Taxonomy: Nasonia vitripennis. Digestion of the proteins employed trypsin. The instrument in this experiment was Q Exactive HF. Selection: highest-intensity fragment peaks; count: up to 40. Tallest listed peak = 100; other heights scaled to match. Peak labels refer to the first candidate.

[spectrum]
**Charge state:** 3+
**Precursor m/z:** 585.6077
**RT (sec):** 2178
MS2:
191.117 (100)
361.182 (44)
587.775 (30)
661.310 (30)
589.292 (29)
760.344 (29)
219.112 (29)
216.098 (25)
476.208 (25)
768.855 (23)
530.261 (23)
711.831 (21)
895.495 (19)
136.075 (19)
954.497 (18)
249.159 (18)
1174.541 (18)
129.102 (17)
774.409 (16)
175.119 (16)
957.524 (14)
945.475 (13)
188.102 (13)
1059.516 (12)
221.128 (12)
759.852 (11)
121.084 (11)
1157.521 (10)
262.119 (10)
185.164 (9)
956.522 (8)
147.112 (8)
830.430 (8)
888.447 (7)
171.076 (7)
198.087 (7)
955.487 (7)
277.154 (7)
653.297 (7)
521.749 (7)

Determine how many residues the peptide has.
The peptide is 16 residues long.

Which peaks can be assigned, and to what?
{"y1": 175.119, "y3": 361.182, "y4": 476.208, "y5": 589.292, "y7": 774.409, "y8": 888.447, "y9": 945.475, "y10": 1059.516, "y10++": 530.261, "y11": 1174.541, "y11++": 587.775, "y12++": 661.310, "y13++": 711.831, "y14++": 768.855, "b2": 219.112, "y10-NH3++": 521.749, "y11-NH3": 1157.521, "y14-H2O++": 759.852, "y14-NH3++": 760.344, "a2": 191.117, "int. NT-CO": 188.102, "int. NT-H2O": 198.087, "int. NT": 216.098, "int. FN": 262.119}

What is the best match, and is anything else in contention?
AFNTFDNGNGKIDGER (prob. 0.99)

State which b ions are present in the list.
b2.